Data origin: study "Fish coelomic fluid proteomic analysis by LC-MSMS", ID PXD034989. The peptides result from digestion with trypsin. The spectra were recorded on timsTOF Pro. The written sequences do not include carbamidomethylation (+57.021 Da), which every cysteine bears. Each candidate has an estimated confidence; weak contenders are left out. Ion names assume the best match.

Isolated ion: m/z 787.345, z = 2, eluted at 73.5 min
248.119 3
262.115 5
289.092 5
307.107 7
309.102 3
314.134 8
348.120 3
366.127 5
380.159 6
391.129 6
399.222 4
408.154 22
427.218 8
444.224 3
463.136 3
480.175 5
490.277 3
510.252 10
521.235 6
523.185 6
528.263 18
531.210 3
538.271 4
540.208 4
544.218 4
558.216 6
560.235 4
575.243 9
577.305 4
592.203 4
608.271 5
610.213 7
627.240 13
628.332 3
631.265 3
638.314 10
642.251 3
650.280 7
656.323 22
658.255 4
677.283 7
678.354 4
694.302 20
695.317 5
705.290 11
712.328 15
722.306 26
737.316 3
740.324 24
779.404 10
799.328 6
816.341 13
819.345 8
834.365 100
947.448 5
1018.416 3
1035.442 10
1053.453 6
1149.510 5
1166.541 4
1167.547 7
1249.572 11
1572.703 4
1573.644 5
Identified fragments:
m/z 307.107: y2 +QC
m/z 408.154: y3 +T
m/z 521.235: y4 +I
m/z 650.280: y5 +E
m/z 737.316: y6 +S
m/z 834.365: y7 +P
m/z 947.448: y8 +L
m/z 1149.510: y10 +DS
m/z 262.115: b2 +FN
m/z 540.208: b4 +YD
m/z 627.240: b5 +S
m/z 740.324: b6 +L
m/z 1053.453: b9 +PSE
m/z 1166.541: b10 +I
m/z 391.129: y3-NH3
m/z 523.185: b4-NH3
m/z 610.213: b5-NH3
m/z 722.306: b6-H2O
m/z 1035.442: b9-H2O
m/z 1249.572: b11-H2O
m/z 712.328: a6
m/z 314.134: internal PSE
m/z 348.120: internal YDS-H2O
m/z 366.127: internal YDS
m/z 427.218: internal LPSE
m/z 480.175: internal NYDS
m/z 528.263: internal PSEIT
m/z 656.323: internal PSEITQ
Candidates, best first:
#1 FNYDSLPSEITQC (0.99)
Theoretical neutral mass: 1572.6766 Da | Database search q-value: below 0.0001 | Protein match: Beta-2-glycoprotein 1 (APOH, A0A674BMF0) | Protein positions: 388-400 | Observed mass: 1572.675 Da | Stretches of unproven order: F1-N2, Q12-C13